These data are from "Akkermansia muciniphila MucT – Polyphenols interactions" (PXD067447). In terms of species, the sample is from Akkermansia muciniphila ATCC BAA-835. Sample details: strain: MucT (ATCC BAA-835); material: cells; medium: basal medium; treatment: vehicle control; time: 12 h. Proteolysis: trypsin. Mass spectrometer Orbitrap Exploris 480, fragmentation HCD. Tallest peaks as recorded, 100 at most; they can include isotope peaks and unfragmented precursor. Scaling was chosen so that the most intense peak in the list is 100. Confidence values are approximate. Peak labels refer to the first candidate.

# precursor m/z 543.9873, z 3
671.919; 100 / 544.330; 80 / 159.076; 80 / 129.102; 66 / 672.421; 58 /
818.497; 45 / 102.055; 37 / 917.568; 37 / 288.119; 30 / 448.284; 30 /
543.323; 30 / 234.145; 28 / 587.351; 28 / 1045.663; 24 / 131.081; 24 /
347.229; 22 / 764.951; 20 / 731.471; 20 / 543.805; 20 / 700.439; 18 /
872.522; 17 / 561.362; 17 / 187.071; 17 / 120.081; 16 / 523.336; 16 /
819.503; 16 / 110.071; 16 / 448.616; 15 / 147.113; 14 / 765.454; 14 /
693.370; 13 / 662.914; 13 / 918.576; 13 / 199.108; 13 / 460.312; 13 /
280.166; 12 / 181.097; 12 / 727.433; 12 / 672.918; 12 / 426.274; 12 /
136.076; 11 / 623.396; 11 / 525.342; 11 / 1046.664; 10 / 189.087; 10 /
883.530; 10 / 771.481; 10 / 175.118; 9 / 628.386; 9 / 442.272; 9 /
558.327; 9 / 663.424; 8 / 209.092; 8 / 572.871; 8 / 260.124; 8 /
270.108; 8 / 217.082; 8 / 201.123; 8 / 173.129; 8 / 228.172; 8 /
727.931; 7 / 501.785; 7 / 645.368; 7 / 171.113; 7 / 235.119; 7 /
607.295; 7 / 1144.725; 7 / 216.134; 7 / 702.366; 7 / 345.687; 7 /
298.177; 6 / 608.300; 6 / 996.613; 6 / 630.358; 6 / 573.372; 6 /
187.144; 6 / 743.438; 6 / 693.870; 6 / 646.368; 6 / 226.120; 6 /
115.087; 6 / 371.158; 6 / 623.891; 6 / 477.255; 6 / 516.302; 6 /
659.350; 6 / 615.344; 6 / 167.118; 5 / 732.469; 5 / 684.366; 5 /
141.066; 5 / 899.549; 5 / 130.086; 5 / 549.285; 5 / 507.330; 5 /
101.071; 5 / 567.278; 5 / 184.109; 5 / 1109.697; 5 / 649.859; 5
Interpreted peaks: 147.113 -> y1, 234.145 -> y2, 347.229 -> y3, 460.312 -> y4, 561.362 -> y5, 731.471 -> y7, 818.497 -> y8, 917.568 -> y9, 1045.663 -> y10, 523.336 -> y10(2+), 1144.725 -> y11, 572.871 -> y11(2+), 623.396 -> y12(2+), 671.919 -> y13(2+), 448.284 -> y13(3+), 764.951 -> y15(2+), 159.076 -> b2, 288.119 -> b3, 129.102 -> y1-18, 130.086 -> y1-17, 216.134 -> y2-18, 899.549 -> y9-18, 662.914 -> y13-18(2+), 727.433 -> y14-18(2+), 141.066 -> b2-18, 270.108 -> b3-18, 567.278 -> b6-18, 131.081 -> a2, 260.124 -> a3, 171.113 -> internal-GL, 173.129 -> internal-TV-28, 181.097 -> internal-PT-18, 187.071 -> internal-GE, 199.108 -> internal-PT, 201.123 -> internal-TV, 228.172 -> internal-VK, 280.166 -> internal-PTV-18, 298.177 -> internal-PTV, 426.274 -> internal-PTVK, 525.342 -> internal-PTVKV, 102.055 -> imm(E), 448.616 -> y13(3+)+i, 573.372 -> y11(2+)+i, 672.421 -> y13(2+)+i, 672.918 -> y13(2+)+2i, 727.931 -> y14-18(2+)+i, 732.469 -> y7+i, 765.454 -> y15(2+)+i, 819.503 -> y8+i, 918.576 -> y9+i, 1046.664 -> y10+i
What it could be: {"TGEPTVKVSGLTILSK": 0.99}
Modified residues: none
Molecular formula: C72H128N18O24
Intensity explained: 66%
Backbone bonds with an ion: 14 of 15
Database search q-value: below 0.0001
Source protein: Lysine--tRNA ligase (lysS, B2UQ97)
Residues: 122-137
Order not shown by the fragments: G10-L11